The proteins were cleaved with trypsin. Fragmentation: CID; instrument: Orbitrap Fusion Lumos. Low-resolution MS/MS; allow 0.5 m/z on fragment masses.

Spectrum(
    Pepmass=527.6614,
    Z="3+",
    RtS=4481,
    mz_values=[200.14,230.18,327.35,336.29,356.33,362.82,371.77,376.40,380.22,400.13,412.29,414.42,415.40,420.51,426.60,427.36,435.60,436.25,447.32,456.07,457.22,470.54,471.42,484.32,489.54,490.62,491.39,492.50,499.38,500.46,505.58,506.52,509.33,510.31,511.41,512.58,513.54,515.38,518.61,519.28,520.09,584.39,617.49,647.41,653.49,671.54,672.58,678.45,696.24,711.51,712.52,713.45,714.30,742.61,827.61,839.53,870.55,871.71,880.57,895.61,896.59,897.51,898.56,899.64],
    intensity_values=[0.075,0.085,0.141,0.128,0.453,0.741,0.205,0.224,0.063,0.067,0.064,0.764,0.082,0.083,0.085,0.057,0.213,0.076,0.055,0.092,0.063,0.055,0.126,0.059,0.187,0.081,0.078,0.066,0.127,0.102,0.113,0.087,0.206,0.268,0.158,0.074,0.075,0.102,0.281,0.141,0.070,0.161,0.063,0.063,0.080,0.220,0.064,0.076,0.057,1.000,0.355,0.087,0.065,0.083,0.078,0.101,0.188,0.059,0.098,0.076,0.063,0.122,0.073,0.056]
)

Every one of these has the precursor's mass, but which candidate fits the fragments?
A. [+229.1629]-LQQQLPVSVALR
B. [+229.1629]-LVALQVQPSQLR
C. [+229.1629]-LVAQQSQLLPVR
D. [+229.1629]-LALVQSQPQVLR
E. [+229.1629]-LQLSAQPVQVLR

E
Count of matched b and y ions: 3 for A, 3 for B, 4 for C, 4 for D and 12 for E.

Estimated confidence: 99%
Identified fragments: y6(2+) at 356.33, y7(2+) at 420.51, y8(2+) at 456.07, b2 at 471.42, b7(2+) at 484.32, y9(2+) at 499.38, y4 at 515.38, b3 at 584.39, b10(2+) at 647.41, b4-H2O at 653.49, b4 at 671.54, b4 isotope at 672.58, y6 at 711.51, y6 isotope at 712.52, b5 at 742.61, y7 at 839.53, b6 at 870.55, b6 isotope at 871.71